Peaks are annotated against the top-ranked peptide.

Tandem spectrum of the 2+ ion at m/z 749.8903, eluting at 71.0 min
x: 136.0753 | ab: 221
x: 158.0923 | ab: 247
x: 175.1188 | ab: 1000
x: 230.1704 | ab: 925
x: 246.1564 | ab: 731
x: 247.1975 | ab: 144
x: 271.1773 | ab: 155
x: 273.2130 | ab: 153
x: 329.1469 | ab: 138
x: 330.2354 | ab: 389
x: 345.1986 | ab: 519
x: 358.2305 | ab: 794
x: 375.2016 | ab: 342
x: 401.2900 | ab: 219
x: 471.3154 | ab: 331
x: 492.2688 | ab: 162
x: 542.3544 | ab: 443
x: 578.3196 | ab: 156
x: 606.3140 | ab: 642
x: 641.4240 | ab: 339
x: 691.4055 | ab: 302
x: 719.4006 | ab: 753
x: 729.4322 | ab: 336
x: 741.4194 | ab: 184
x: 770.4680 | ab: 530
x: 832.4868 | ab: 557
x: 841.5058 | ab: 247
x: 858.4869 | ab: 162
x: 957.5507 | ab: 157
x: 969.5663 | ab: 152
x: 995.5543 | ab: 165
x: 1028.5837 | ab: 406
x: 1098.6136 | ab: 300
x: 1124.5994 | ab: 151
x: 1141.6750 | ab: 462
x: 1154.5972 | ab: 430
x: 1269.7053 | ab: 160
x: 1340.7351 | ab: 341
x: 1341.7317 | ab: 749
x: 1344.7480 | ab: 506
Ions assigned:
* 175.12 = y1 +R
* 246.16 = y2 +A
* 375.20 = y3 +E
* 1154.60 = y9
* 345.20 = b1 +(+229.16)-D
* 492.27 = b2 +F
* 606.31 = b3 +N
* 719.40 = b4 +L
* 832.49 = b5 +L
* 995.55 = b6 +Y
* 1124.60 = b7 +E
* 158.09 = y1-NH3
* 578.32 = a3
* 691.41 = a4
* 136.08 = imm. Y
* 230.17 = intact tag
Leading candidate: (+229.16)-DFNLLYEEAR
Probability correct: 99%
Modified residues: a TMT 6/10/11-plex tag on the N-terminus
Molecular formula: C65[13C]4H104N15[15N]O21
Precursor mass error: -0.4 ppm
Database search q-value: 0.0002
Measured neutral mass: 1497.766 Da
Further peaks fit a co-eluting peptide: (+229.16)-QIAVEAQEILR (2+), giving y3 401.29, b2 471.32, b3 542.35, b4 641.42, y6 729.43, b5 770.47, b6 841.51, y8 957.55, b7 969.57, y9 1028.58, b8 1098.61, y10 1141.68

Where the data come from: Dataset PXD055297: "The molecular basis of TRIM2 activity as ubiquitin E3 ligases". Species in the dataset: Homo sapiens and Mus musculus. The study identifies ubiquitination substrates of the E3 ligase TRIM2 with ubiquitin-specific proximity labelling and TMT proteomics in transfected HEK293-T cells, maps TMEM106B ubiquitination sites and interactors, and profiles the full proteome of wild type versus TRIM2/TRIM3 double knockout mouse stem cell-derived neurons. Sample details: method: TMT isobaric labelling, high pH reversed-phase fractionation, nanoLC-MS/MS DDA; fraction: fraction 10. Digestion protease: trypsin. The experiment used HCD for fragmentation.